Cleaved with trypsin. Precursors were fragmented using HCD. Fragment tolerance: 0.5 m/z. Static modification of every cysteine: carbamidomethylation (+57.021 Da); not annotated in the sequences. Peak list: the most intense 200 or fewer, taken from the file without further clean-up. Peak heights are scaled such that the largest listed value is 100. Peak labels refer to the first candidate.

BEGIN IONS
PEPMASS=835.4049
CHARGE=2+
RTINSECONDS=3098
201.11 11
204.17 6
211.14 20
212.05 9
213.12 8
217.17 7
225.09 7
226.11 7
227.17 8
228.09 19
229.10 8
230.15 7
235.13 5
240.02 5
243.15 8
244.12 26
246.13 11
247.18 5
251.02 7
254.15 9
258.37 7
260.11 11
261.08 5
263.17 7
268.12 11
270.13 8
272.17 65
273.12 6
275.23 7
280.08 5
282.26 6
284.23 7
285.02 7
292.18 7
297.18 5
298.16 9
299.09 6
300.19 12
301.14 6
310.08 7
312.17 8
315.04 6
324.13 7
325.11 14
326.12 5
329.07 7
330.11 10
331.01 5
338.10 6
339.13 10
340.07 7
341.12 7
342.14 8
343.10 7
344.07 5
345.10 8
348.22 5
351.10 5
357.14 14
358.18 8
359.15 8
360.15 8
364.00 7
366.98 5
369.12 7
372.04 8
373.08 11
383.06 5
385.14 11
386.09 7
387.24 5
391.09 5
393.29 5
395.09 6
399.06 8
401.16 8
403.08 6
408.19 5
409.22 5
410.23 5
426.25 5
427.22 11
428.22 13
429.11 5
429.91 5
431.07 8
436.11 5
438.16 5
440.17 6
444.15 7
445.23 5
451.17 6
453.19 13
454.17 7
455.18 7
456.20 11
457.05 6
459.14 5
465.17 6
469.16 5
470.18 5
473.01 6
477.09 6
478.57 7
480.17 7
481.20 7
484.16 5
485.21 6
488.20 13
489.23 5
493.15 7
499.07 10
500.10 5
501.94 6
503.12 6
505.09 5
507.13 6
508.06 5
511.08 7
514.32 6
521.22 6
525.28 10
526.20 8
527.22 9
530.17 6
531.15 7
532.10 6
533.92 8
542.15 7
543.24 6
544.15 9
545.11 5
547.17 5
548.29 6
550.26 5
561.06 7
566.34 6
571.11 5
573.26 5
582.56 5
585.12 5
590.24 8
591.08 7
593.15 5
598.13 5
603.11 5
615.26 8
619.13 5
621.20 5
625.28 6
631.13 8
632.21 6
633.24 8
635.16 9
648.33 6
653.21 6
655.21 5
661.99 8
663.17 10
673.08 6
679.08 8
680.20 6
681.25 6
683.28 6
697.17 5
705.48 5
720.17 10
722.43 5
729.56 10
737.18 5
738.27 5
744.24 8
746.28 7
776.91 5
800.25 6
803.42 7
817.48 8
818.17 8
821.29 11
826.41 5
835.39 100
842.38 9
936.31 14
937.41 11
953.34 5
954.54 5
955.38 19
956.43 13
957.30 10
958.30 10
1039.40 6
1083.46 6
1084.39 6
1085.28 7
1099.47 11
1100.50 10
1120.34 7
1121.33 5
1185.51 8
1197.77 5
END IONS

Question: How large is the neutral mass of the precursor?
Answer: 1668.795 Da. Working: subtract the proton mass 1.00728 from the m/z, then multiply by 2.

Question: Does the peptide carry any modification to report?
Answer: None to report.

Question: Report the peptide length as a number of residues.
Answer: 15 residues long.

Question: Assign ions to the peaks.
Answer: 260.11 y2, 488.20 y4, 936.31 y8, 1099.47 y9, 550.26 y9 2+, 272.17 b3, 385.14 b4, 456.20 b5, 571.11 b6, 438.16 b5-H2O, 244.12 a3, 357.14 a4, 428.22 a5, 821.29 y7 or a8, 826.41 parent-H2O 2+, 489.23 y4 iso1

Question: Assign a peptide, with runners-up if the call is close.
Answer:
#1 DGVIADYDMTTDLLK 99%

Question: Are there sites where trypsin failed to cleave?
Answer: No site was missed.

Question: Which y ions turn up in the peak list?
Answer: y2, y4, y8 and y9.

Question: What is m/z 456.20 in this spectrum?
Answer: What appears at m/z 456.20 is b5, namely the first 5 residues (DGVIA), charge 1+.